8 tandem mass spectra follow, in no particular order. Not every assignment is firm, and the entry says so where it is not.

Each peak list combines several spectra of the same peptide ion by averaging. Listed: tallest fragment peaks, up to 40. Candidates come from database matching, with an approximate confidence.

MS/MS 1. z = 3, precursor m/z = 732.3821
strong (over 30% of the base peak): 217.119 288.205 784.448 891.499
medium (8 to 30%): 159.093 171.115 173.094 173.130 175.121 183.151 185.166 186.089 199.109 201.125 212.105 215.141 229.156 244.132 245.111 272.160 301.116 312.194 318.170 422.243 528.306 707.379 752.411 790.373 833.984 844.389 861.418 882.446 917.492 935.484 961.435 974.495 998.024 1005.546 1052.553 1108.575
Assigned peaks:
ion	m/z
y2	288.205
y9	861.418
a2	173.130
b2	201.125
y8	790.373
y1	175.121
y19++	998.024
b10	1108.575
y9-NH3	844.389
y10	974.495
Putative peptide: TVYDNVAIPLIIAGASGDDIR, carrying a sodium ion in place of a proton (+21.982 Da) at an undetermined site, 90%
Taxon: Escherichia coli

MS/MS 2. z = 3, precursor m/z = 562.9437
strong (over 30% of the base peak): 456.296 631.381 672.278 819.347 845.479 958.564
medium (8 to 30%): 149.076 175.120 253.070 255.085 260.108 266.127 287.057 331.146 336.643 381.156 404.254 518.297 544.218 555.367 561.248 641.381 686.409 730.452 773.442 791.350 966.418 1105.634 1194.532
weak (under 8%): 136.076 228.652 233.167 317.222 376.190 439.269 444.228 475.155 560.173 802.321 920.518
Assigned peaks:
ion	m/z
y4	456.296
y5	555.367
y6	686.409
y7	773.442
y1	175.120
y4++	228.652
y8	920.518
y4-NH3	439.269
Putative peptide: M[+15.9949]QALGFCFSMVPAIR, 50%; MQALGFCFSM[+15.9949]VPAIR, 35%
The fragments leave the site open.
Taxon: Escherichia coli

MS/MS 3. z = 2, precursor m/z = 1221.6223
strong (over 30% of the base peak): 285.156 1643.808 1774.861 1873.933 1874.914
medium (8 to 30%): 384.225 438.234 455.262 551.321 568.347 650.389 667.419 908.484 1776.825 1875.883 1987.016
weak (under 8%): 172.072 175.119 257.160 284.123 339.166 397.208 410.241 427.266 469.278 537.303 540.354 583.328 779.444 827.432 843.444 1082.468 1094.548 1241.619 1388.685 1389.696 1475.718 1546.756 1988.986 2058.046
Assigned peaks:
ion	m/z
b3	285.156
y16	1874.914
b5	455.262
b5-NH3	438.234
b6	568.347
y7	908.484
b4	384.225
b6-NH3	551.321
b7	667.419
b7-NH3	650.389
y10	1241.619
y1	175.119
b2	172.072
a5	427.266
y9	1094.548
a3	257.160
y6	779.444
a6	540.354
Putative peptide: NGLVAIVMPASF[+0.9840]FADEQSYILR, 99%
Mods: deamidation on F12
Formula: C112H172N26O33S

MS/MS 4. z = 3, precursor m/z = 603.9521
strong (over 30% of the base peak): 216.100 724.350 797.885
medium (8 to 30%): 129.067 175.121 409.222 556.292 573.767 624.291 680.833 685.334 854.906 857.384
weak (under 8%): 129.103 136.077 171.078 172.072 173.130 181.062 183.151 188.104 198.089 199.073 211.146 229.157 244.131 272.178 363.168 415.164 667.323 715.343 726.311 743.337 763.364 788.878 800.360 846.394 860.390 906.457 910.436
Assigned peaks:
ion	m/z
y14++	797.885
y13++	724.350
b2	216.100
y12++	680.833
y11++	624.291
y5	685.334
y4	556.292
y15++	854.906
y1	175.121
y10++	573.767
y3	409.222
y14-H2O++	788.878
b2-NH3	199.073
y15-NH3++	846.394
y13-H2O++	715.343
a2	188.104
y5-H2O	667.323
internal PL-CO	183.151
internal PL	211.146
b2-H2O	198.089
b3	363.168
Putative peptide: TNFSLTGPLGDEFSFR and a sodium ion in place of a proton (+21.982 Da), position not fixed by the fragments, 99%
Taxon: Escherichia coli

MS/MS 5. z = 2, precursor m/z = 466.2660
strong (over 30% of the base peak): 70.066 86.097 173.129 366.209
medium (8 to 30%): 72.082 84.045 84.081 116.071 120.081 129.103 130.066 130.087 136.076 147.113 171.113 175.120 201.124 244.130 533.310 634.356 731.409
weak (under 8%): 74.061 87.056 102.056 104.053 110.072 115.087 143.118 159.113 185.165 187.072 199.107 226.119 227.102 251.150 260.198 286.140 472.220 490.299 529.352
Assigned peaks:
ion	m/z
a2	173.129
immonium P	70.066
immonium L/I	86.097
y6++	366.209
y6	731.409
y1	147.113
y1-H2O	129.103
y5	634.356
b2	201.124
y4	533.310
internal PT-CO	171.113
immonium K-NH3	84.081
y1-NH3	130.087
internal PT	199.107
internal PTSW	472.220
y2	260.198
internal PTS	286.140
immonium T	74.061
Putative peptide: SIPTSWLK, 99%
Mods: none
Formula: C44H70N10O12
Taxon: Escherichia coli

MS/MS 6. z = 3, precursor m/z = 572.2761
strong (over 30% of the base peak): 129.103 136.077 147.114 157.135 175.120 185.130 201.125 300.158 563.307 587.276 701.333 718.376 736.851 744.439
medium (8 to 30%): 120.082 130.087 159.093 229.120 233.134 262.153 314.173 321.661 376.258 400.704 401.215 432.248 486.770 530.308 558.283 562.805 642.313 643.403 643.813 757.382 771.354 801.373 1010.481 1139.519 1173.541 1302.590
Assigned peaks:
ion	m/z
y1-H2O	129.103
a2	157.135
immonium Y	136.077
b2	185.130
b3	300.158
y1	147.114
y1-NH3	130.087
y12++	801.373
y3	376.258
y9	1302.590
y8	1139.519
Putative peptide: IADIYANC[+305.0682]GITKK, 99%
Mods: glutathionylation on C8
Formula: C72H119N19O25S2
Taxon: Escherichia coli

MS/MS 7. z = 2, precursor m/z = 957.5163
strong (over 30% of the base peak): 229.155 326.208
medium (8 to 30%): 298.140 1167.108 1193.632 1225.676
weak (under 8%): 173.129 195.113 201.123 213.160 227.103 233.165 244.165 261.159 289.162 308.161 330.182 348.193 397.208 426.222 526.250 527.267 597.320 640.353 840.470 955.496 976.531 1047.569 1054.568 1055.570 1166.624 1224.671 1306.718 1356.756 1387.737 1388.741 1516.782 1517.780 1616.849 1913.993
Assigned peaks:
ion	m/z
b3-H2O	298.140
y2	244.165
y13	1356.756
b2	201.123
a2	173.129
Putative peptide: TVDQ[+0.9840]LTLNEMAVIAGLPK, 55%

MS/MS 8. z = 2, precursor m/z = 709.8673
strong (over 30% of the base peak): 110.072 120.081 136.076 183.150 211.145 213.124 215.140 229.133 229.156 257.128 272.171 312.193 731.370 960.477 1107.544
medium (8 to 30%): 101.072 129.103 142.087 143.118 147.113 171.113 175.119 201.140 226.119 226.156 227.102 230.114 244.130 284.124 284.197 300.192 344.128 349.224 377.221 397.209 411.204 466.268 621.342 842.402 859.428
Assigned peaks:
ion	m/z
b2	213.124
b3	312.193
internal QGA	257.128
y8	731.370
immonium F	120.081
y10	960.477
y11	1107.544
a3	284.197
y1-H2O	129.103
immonium Q	101.072
y1	147.113
y9	859.428
y9-NH3	842.402
b1	142.087
Putative peptide: [+42.0106]-VAVFTQGANAEAAK, 99%
Mods: acetylation on the N-terminus
Formula: C62H99N17O21
Taxon: Escherichia coli

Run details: The analysed material came from Escherichia coli. Fragmentation was done with HCD.